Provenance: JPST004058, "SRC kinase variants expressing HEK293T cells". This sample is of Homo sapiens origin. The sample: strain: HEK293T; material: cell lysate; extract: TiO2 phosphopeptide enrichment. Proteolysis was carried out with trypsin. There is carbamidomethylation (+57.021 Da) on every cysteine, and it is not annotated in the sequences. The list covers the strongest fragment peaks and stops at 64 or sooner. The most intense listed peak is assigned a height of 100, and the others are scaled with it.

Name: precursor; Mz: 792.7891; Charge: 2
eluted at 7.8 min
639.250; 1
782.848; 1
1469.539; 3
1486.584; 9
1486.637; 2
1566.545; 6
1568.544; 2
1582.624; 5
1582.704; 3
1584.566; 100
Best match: DRHDDY[Phospho]Y[Phospho]RER
Certainty: 60%
Fragment annotation: b5 639.250, y9 1469.539, prec 1584.566